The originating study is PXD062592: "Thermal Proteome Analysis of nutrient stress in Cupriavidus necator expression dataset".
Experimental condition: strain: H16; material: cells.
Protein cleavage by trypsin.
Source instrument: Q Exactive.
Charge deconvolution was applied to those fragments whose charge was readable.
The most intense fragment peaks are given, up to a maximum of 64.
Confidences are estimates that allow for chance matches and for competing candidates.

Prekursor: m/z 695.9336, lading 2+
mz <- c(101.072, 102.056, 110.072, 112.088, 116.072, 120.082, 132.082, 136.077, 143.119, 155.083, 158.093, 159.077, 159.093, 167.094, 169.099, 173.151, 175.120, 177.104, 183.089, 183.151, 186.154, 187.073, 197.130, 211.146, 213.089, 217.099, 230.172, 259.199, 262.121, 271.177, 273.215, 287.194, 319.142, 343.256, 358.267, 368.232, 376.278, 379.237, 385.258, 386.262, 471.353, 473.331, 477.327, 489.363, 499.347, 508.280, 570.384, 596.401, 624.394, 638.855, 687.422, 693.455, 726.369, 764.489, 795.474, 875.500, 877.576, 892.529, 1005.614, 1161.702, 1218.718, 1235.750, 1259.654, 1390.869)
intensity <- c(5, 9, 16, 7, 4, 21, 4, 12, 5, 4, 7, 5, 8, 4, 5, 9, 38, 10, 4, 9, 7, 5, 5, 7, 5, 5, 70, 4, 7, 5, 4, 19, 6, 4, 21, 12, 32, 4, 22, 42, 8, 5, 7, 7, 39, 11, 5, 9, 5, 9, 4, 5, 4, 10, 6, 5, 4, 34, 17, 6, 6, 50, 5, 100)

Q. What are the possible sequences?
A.
#1 [TMT6plex]-GVLPPALEPLR, 0.99

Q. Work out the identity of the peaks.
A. 102.056 -> Imm-E; 112.088 -> Imm-R-NH3; 158.093 -> y1-NH3; 175.120 -> y1; 230.172 -> whole tag; 259.199 -> a1; 271.177 -> y2-NH3; 287.194 -> b1; 358.267 -> a2; 368.232 -> y3-NH3; 379.237 -> int LPPA; 385.258 -> y3; 386.262 -> b2; 471.353 -> a3; 499.347 -> b3; 508.280 -> int PPALE; 596.401 -> b4; 687.422 -> precursor-NH3++; 693.455 -> b5; 764.489 -> b6; 795.474 -> y7; 875.500 -> y8-NH3; 877.576 -> b7; 892.529 -> y8; 1005.614 -> y9; 1390.869 -> precursor